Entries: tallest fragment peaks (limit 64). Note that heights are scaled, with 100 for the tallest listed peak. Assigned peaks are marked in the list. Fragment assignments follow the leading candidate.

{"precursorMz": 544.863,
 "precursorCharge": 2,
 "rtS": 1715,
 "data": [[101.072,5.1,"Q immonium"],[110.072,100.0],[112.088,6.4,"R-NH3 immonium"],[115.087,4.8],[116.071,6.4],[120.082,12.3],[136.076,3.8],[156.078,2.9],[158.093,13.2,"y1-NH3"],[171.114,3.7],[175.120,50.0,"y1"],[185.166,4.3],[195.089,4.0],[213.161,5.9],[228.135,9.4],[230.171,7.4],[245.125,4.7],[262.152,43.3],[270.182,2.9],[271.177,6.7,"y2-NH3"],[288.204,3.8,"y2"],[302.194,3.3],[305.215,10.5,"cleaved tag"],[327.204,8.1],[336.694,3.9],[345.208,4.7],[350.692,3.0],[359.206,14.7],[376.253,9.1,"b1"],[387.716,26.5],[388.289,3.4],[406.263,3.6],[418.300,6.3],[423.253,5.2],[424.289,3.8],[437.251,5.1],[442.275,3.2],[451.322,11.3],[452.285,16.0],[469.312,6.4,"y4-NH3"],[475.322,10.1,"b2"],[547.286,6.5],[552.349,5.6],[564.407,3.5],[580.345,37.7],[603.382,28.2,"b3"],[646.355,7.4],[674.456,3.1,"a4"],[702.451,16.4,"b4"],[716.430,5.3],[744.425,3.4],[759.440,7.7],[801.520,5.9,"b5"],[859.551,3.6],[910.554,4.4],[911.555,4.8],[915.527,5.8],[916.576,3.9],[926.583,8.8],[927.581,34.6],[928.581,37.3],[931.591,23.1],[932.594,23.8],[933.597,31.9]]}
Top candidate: (tmtpro)-AVQVVLR
Match confidence: 0.99
PTMs: a TMTpro tag on the N-terminus; Theoretical neutral mass: 1087.7038 Da; Protein: E3 SUMO-protein ligase PIAS4 (Pias4, Q9JM05); Organism: Mus musculus; Residues whose order the peaks leave open: none
Probably co-isolated: (tmtpro)-FQHGVIVAVDSR/3 at m/z 544.65, with y2 262.152, y5 547.286, b2 580.345, y6 646.355, y7 759.440, y9 915.527

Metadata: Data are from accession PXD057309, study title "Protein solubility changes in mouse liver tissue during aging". The material is from Mus musculus. Sample details: run type: fraction series; material: liver; fraction: 48. Cleavage enzyme: trypsin. The instrument was Orbitrap Exploris 480, and the fragmentation method was HCD.